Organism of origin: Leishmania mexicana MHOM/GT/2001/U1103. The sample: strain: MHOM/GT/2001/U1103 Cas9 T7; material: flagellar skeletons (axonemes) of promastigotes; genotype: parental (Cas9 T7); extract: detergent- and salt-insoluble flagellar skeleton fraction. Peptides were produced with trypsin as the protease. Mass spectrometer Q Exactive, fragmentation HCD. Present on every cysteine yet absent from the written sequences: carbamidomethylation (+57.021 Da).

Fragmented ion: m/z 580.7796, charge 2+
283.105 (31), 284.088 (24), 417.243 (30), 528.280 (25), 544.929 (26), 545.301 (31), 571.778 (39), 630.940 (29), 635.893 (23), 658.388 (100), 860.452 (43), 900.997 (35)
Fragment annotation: 417.24 y3, 545.30 y4, 658.39 y5, 860.45 y7, 528.28 y4-NH3, 283.11 b3-H2O, 284.09 b3-NH3, 571.78 prec-H2O++
Assignment: QGDSDLQLER, 90%
Modified residues: none
Precursor mass error: -2.0 ppm
Share of listed intensity explained: 74%
Neutral mass: 1159.545 Da
Peptide ends: one end was not made by the enzyme